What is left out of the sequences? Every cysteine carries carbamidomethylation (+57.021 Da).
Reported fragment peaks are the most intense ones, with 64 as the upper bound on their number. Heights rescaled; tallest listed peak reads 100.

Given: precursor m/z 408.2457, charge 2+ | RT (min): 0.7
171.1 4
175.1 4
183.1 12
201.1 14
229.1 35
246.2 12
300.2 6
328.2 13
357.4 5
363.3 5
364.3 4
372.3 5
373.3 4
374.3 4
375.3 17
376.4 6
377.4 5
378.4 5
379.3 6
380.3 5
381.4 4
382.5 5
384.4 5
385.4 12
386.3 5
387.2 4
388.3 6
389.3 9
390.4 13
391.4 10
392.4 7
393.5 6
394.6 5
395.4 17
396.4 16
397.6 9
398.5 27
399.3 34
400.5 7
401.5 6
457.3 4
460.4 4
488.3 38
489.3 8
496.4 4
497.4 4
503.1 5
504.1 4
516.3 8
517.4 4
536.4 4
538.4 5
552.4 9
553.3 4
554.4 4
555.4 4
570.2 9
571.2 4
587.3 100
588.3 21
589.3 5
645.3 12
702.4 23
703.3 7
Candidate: LDVIEVK
Conf.: 99%
Next best: -
Molecular formula: C37H66N8O12; Calculated monoisotopic mass: 814.4800 Da; Precursor error: -3.9 ppm; Intensity explained: 54%; Backbone bonds with an ion: 5 of 6; Measured neutral mass: 814.477 Da
Ion assignments:
201.1: a2
229.1: b2
246.2: y2
300.2: a3
328.2: b3
375.3: y3
376.4: y3 iso1
399.3: p-18^2
488.3: y4
489.3: y4 iso1
552.4: b5-18
553.3: b5-18 iso1
570.2: b5
571.2: b5 iso1
587.3: y5
588.3: y5 iso1
702.4: y6
703.3: y6 iso1

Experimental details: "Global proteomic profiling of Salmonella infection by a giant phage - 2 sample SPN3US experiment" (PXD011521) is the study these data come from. Protein digestion was performed with trypsin. Instrument: LTQ Orbitrap Velos. Fragment masses are of low resolution, good to about 0.5 m/z.